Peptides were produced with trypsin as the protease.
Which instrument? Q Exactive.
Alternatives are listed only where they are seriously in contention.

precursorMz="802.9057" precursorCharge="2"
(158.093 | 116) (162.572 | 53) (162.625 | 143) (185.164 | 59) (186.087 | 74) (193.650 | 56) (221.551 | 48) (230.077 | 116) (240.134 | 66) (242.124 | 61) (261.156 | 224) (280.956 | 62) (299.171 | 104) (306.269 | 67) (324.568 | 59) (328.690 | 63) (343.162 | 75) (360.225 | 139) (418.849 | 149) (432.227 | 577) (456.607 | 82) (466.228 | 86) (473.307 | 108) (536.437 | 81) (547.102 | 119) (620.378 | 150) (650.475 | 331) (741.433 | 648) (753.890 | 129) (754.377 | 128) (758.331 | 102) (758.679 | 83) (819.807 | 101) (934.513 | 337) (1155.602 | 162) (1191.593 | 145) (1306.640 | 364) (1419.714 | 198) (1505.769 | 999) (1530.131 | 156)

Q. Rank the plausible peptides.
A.
* NALDEQWQFLVNK 0.99

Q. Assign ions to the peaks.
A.
mz,ion
158.093,a(2)
186.087,b(2)
261.156,y(2)
299.171,b(3)
360.225,y(3)
473.307,y(4)
620.378,y(5)
934.513,y(7)
1306.640,y(10)
1419.714,y(11)

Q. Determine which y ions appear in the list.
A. y2, y3, y4, y5, y7, y10 and y11.

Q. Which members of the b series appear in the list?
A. b2 and b3.